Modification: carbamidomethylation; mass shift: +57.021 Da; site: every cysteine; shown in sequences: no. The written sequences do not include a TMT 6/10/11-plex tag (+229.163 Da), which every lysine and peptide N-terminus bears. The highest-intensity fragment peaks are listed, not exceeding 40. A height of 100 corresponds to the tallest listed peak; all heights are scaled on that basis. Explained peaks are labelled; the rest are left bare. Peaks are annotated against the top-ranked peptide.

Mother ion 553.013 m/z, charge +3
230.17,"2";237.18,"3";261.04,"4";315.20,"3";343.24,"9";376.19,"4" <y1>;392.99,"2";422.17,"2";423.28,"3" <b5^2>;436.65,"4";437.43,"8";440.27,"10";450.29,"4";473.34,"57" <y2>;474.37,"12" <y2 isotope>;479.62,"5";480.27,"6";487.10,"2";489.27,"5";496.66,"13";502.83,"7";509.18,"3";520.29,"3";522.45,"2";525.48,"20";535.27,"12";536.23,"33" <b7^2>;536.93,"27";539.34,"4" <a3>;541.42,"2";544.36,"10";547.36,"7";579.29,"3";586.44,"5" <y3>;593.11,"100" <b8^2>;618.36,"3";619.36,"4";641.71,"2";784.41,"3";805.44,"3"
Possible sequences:
1. HLSMFILLPK [99%]
Backbone bonds with an ion: 4 of 9; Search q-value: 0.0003; Protein match: Serpin B5 (SERPINB5, P36952); Species: Homo sapiens; Order taken from the database: H1-F5

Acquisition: The sample was taken from Homo sapiens. The sample: fraction: 18. The protein sample was treated with trypsin for digestion. Fragmentation: CID; instrument: Orbitrap Fusion Lumos. Low-resolution MS/MS; allow 0.5 m/z on fragment masses.